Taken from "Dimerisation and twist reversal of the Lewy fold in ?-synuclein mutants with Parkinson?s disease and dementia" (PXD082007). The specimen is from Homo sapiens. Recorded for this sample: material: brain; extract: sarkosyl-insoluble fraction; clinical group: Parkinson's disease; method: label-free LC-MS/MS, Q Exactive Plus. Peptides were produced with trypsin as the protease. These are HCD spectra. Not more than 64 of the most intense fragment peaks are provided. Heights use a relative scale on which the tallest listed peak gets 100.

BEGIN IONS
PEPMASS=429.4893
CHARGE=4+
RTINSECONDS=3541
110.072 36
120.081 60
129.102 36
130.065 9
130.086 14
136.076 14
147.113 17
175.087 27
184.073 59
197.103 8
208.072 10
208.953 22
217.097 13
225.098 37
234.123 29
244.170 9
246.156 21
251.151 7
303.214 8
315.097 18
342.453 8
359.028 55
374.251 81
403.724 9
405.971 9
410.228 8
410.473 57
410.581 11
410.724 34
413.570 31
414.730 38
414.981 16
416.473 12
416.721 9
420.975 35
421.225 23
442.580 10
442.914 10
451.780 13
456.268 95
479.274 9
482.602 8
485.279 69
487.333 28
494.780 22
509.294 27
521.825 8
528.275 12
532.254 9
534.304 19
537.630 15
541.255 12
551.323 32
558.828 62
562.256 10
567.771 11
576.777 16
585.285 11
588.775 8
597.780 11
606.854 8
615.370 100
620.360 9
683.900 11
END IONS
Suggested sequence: NFSHLVDRSTAIARK
Assignment confidence: 0.99
Also possible: nothing close
Modifications: none
Elemental formula: C74H123N25O22
Share of listed intensity explained: 51%
Protein: Dedicator of cytokinesis protein 5 (DOCK5, Q9H7D0)
Observed mass: 1713.928 Da
Order taken from the database: R8-A11
What each peak is:
110.072,H immonium
120.081,F immonium
129.102,y1-H2O
130.086,y1-NH3
147.113,y1
197.103,int. SH-CO
225.098,int. SH
234.123,a2
244.170,y4(2+)
251.151,int. HL
303.214,y2
342.453,y12(4+)
374.251,y3
410.581,y11(3+)
451.780,y8(2+)
456.268,y12(3+)
485.279,y13(3+)
487.333,y4
509.294,y9(2+)
534.304,y14(3+)
558.828,y10(2+)
606.854,y11-NH3(2+)
615.370,y11(2+)
683.900,y12(2+)